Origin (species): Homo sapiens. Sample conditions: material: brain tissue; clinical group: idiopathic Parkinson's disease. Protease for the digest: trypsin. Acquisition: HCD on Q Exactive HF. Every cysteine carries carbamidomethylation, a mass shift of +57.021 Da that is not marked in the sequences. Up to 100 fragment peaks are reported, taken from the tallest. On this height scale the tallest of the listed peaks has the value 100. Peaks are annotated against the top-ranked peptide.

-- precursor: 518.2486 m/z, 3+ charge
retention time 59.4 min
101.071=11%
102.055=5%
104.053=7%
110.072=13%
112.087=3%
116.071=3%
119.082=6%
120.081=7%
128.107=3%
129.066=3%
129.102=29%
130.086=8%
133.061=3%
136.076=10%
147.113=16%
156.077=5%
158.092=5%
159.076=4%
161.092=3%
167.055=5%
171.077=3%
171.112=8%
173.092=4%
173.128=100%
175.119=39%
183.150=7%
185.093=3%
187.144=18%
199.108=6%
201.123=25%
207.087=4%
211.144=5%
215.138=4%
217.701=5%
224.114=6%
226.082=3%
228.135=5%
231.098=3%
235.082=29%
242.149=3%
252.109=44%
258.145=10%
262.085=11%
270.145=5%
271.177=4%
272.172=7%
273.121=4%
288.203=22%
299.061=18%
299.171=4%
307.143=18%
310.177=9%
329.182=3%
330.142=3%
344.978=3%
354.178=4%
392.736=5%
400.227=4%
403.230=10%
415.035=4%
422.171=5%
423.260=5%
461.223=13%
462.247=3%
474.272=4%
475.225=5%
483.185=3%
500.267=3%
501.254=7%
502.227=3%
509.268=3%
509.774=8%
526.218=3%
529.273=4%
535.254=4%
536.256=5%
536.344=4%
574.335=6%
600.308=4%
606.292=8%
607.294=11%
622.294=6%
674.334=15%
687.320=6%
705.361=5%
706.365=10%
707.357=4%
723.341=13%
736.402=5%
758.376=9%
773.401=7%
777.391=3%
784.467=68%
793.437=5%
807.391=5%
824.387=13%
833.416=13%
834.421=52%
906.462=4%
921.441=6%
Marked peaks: y1 (175.119) | imm. Q (101.071) | y7 (758.376) | y2 (272.172) | imm. M (104.053) | imm. E (102.055) | y1-NH3 (158.092) | y5 (600.308) | y3 (400.227) | y4 (529.273) | b2-H2O (171.077) | imm. R-NH3 (112.087) | a2 (161.092)
Candidate: TSTTSSMVASAEQPR [0.90]
Modified residues: none
Molecular formula: C61H105N19O26S
Intensity explained: 10%
Apparently also in the isolation window: IPTTFENGR (2+), giving b2 (211.144) | y4 (475.225) | y5 (622.294) | y6 (723.341) | y7 (824.387) | y8 (921.441)